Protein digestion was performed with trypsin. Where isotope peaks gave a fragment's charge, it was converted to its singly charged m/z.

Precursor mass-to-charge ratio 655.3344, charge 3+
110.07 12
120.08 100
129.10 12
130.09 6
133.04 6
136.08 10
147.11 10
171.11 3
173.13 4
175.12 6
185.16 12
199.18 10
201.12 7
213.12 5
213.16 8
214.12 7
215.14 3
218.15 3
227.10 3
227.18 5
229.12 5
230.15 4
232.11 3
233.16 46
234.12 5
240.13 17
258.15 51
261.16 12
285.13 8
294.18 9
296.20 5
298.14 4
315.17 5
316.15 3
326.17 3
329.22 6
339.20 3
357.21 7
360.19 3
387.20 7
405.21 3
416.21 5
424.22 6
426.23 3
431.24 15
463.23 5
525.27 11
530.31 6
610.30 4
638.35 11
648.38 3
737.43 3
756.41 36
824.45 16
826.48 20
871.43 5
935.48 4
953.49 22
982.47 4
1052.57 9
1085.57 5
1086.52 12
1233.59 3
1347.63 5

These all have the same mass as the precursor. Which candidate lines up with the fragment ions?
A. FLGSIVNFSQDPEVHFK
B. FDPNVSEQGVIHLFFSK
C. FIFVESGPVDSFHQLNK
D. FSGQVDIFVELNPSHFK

Answer: A (FLGSIVNFSQDPEVHFK).

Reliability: very high
What each peak is: 110.07 = immonium H, 120.08 = immonium F, 129.10 = y_1-H2O, 130.09 = y_1-NH3, 147.11 = y_1, 171.11 = internal LG, 173.13 = internal SI-CO, 185.16 = internal IV-CO, 201.12 = internal SI, 213.16 = internal IV, 214.12 = internal VN, 227.10 = internal PE, 229.12 = internal EV, 233.16 = a_2, 240.13 = internal LGS-H2O, 258.15 = internal LGS, 261.16 = b_2, 285.13 = internal HF, 294.18 = y_2, 326.17 = internal PEV, 357.21 = internal GSIV, 387.20 = b_4-H2O, 405.21 = b_4, 431.24 = y_3, 463.23 = internal PEVH, 530.31 = y_4, 610.30 = internal PEVHF, 756.41 = y_6, 871.43 = y_7, 982.47 = y_8-NH3, 1086.52 = y_9, 1233.59 = y_10, 1347.63 = y_11